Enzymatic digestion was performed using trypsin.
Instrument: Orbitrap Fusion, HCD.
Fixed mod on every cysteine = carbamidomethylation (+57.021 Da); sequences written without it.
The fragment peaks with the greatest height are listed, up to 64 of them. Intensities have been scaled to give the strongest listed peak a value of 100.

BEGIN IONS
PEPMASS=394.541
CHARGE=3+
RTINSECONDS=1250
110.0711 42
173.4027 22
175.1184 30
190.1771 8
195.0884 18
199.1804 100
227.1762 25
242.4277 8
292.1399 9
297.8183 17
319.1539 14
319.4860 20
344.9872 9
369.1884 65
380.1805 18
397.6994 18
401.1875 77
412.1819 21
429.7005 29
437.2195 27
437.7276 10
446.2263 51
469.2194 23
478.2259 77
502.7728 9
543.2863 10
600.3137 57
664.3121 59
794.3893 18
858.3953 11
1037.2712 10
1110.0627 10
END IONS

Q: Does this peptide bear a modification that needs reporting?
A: Yes, list oxidation on M8.

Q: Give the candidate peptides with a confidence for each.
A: LLPGHGGM(+15.99)LDR
Assignment confidence: very strong

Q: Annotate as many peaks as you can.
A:
110.0711	Imm-H
175.1184	y1
195.0884	int. GH
199.1804	a2
227.1762	b2
292.1399	int. PGH
319.1539	y9+++
369.1884	y7-CH4SO++
397.6994	y8-CH4SO++
401.1875	y7++
429.7005	y8++
437.7276	b9-H2O++
446.2263	y9-CH4SO++
469.2194	y9-H2O++
478.2259	y9++
543.2863	y5-CH4SO
600.3137	y6-CH4SO
664.3121	y6
794.3893	y8-CH4SO
858.3953	y8